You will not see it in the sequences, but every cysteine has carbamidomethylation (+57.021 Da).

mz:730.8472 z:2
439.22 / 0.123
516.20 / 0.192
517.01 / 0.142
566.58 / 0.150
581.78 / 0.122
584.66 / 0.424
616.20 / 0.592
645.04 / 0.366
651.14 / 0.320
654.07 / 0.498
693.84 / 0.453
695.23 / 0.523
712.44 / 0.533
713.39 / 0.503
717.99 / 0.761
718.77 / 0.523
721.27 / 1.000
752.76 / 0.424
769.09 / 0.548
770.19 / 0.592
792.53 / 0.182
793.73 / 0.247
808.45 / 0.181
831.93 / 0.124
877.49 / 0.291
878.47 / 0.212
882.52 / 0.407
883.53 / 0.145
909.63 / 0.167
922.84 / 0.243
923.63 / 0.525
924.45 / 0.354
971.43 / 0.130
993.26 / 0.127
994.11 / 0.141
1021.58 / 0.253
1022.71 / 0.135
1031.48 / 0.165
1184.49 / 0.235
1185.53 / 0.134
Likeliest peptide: FEDCTSENTLIK(+4.03), possible, 60%; something unlisted, possible, 40%
Fragment annotation: 721.27: y6, 808.45: y7, 909.63: y8, 1184.49: y10, 1185.53: y10 isotope

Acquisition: The specimen is from Homo sapiens. Recorded for this sample: strain: Flp-In T-REx 293; material: cells; time: 3 h induction. The peptides come from proteins digested with trypsin. Mass spectrometer: LTQ Orbitrap Elite. Low-resolution MS/MS; allow 0.5 m/z on fragment masses.